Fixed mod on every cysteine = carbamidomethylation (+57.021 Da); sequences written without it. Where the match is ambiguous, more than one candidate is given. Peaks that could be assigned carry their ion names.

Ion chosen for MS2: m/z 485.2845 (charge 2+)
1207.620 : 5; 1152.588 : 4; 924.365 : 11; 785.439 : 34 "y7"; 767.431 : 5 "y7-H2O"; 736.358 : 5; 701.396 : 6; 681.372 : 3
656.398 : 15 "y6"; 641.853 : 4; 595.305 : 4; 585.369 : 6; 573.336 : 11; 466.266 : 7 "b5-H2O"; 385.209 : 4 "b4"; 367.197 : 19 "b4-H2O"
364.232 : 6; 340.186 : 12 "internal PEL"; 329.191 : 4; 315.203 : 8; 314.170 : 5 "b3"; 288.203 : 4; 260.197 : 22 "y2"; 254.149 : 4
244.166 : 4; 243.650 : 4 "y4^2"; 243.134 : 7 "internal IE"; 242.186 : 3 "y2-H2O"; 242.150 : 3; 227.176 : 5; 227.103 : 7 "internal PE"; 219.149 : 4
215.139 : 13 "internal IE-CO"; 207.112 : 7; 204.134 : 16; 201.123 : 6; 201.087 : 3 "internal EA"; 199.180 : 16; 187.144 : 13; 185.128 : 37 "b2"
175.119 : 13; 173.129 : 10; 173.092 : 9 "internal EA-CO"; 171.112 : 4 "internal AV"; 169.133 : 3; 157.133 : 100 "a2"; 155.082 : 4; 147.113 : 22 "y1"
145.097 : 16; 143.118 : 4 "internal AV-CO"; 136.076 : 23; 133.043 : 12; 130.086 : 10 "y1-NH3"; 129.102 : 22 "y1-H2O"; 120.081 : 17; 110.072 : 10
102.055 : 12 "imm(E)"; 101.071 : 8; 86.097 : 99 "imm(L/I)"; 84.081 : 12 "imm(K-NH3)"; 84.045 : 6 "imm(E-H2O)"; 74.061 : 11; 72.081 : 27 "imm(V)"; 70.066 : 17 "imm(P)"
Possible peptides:
1. AIEAVPELK: 0.99
Theoretical neutral mass: 968.5542 Da | Error: +0.2 ppm | Backbone bonds with an ion: 6 of 8 | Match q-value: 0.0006 | Neutral mass: 968.554 Da | Residues whose order the peaks leave open: A1-I2, P6-E7

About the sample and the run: Sample source (organism): Arabidopsis thaliana. Sample conditions: strain: Col-0; material: root; treatment: biotin 150 µM, 1 h; extract: streptavidin pull-down of biotinylated proteins. Proteolysis: trypsin. Which instrument? Q Exactive HF. Charge deconvolution was applied to those fragments whose charge was readable.